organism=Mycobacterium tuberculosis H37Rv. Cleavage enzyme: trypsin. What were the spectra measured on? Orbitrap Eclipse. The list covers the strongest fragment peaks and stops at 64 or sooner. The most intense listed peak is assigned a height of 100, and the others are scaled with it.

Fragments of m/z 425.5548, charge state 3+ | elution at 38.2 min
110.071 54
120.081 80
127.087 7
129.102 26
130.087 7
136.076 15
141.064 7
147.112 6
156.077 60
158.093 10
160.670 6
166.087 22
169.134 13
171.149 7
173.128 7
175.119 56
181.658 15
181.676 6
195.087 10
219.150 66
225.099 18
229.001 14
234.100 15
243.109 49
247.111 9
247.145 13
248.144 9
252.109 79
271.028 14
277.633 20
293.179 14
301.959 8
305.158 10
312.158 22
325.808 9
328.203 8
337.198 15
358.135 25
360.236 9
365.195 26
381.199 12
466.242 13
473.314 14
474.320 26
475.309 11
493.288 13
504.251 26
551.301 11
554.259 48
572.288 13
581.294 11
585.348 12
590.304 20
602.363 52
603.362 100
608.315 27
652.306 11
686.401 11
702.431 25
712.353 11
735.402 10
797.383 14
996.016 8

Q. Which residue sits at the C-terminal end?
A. Histidine [H].

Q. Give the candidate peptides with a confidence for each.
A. IGGHLKDPVDSH (0.99)

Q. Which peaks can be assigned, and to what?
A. 156.077 (y1) | 243.109 (y2) | 358.135 (y3) | 554.259 (y5) | 277.633 (y5++) | 797.383 (y7) | 581.294 (y11++) | 365.195 (b4) | 225.099 (y2-H2O) | 572.288 (y11-H2O++) | 337.198 (a4) | 252.109 (int. GGH) | 312.158 (int. DPV) | 110.071 (Imm-H)

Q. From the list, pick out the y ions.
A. y1, y2, y3, y5, y7 and y11.

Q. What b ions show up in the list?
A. b4.

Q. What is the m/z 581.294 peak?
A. The signal at m/z 581.294 is annotated y11++: the last 11 residues (GGHLKDPVDSH), charge 2+.

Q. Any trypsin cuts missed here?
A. Cleavage was missed after K6, for a total of 1.